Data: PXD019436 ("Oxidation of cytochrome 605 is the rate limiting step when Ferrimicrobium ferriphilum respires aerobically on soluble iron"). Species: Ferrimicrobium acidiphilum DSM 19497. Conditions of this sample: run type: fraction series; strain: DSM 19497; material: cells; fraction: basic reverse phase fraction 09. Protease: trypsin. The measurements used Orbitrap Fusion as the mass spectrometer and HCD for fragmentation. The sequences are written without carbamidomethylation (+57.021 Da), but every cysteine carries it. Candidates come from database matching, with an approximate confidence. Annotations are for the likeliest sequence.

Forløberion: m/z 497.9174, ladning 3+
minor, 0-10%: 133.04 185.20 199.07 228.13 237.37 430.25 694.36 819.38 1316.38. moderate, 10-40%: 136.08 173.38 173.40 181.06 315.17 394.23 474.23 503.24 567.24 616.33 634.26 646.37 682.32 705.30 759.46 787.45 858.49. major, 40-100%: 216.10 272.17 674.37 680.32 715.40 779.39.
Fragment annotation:
y2 272.17
y4 474.23
y5 634.26
y6 705.30
b6 674.37
b7 787.45
b7(2+) 394.23
b8 858.49
a6 646.37
imm(C(cam)) 133.04
imm(Y) 136.08
Candidate: LRPGSYLACSDPR
Probability correct: 90%
Runners-up: -
Mods: only the fixed ones
Chemical formula: C63H102N20O20S
Mass error: +0.3 ppm
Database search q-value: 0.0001
Protein's organism: Ferrimicrobium acidiphilum
Measured neutral mass: 1490.730 Da
Cleavage: one end was not made by the enzyme
Order not fixed by the main ion series: L1-Y6, S10-D11, P12-R13